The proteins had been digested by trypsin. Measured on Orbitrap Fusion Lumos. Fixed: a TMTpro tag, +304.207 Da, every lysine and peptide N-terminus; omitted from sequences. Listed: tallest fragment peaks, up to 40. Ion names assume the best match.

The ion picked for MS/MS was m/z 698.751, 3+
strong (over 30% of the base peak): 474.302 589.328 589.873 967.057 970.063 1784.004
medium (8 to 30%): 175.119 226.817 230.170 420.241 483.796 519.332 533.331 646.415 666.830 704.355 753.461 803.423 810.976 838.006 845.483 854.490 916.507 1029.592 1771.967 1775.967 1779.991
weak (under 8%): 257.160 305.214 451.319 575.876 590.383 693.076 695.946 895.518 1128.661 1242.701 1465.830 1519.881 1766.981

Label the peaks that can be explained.
474.302,y4
589.328,y5
589.873,b5++
533.331,b4++
646.415,b6++
916.507,y8
1029.592,y9
175.119,y1
483.796,b3++
838.006,y12++
810.976,b9++
803.423,y7
420.241,b1
854.490,b10++
845.483,b10-H2O++
753.461,b8++
704.355,y6
695.946,b7++
1128.661,y10
693.076,prec-NH3+++
1242.701,y11
257.160,y2-NH3
305.214,tag ion

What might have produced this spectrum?
DKNVLLVDDSIVR
Estimated probability: 99%

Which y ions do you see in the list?
y1, y4, y5, y6, y7, y8, y9, y10, y11 and y12.

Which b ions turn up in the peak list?
b1, b3, b4, b5, b6, b7, b8, b9 and b10.

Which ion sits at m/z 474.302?
Peak m/z 474.302 -> y4: the last 4 residues (SIVR), charge 1+.

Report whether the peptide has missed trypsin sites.
1 skipped, after K2.